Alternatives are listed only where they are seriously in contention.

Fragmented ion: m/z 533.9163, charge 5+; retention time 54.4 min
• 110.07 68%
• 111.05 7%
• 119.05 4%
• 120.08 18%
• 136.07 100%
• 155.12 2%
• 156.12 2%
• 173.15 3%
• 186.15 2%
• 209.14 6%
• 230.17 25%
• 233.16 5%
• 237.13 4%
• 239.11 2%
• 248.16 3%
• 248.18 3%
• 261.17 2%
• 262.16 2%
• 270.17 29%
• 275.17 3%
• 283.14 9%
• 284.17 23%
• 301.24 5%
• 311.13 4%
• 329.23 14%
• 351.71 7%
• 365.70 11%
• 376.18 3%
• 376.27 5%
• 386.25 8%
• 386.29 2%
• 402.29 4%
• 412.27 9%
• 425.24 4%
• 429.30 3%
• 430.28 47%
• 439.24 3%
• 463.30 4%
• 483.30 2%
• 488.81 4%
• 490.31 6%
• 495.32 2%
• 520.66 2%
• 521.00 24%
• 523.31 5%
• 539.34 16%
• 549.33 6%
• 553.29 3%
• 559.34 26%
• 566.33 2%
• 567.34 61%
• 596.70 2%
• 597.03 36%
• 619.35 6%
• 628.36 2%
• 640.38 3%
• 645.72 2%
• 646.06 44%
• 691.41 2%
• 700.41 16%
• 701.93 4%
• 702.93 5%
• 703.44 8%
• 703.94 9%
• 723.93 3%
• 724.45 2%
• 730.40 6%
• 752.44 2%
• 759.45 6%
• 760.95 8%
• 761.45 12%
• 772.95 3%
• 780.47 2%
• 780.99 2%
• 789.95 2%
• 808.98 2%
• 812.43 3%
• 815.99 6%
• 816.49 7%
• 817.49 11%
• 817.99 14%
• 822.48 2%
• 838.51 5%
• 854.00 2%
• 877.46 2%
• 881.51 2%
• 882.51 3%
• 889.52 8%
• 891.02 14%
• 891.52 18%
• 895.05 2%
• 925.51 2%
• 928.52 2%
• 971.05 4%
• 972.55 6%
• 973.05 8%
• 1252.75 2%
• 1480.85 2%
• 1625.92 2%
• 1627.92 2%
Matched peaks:
mz,ion
376.27,y1
490.31,y2
619.35,y3
488.81,y4^2+
724.45,y6^2+
483.30,y6^3+
780.99,y7^2+
521.00,y7^3+
838.51,y8^2+
559.34,y8^3+
895.05,y9^2+
597.03,y9^3+
646.06,y10^3+
700.41,y11^3+
329.23,b1
430.28,b2
567.34,b3
284.17,b3^2+
730.40,b4
365.70,b4^2+
877.46,b5
439.24,b5^2+
553.29,b7^2+
412.27,b2-H2O
549.33,b3-H2O
275.17,b3-H2O^2+
301.24,a1
402.29,a2
539.34,a3
239.11,internal-TH
283.14,internal-YF-CO
311.13,internal-YF
376.18,internal-FID
110.07,Imm-H
120.08,Imm-F
136.07,Imm-Y
230.17,whole tag
Possible peptides: {"[TMT6plex]-VTHYFIDLNK[TMT6plex]K[TMT6plex]ENK[TMT6plex]": 0.99}
Formula: C112[13C]16H205N25[15N]4O31; Mass error: -12.1 ppm; Intensity explained: 67%; Backbone bonds with an ion: 12 of 13; Measured neutral mass: 2664.545 Da; Order not shown by the fragments: N9-K10

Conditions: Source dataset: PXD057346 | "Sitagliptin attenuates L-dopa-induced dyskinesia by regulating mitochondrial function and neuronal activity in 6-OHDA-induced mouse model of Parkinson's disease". Sample organism: Mus musculus. Experimental condition: run type: fraction series; material: striatum; mixed conditions: vehicle + L-dopa and sitagliptin + L-dopa; fraction: fraction 03. Digestion was done with trypsin. Which instrument and fragmentation? Orbitrap Exploris 240 and HCD.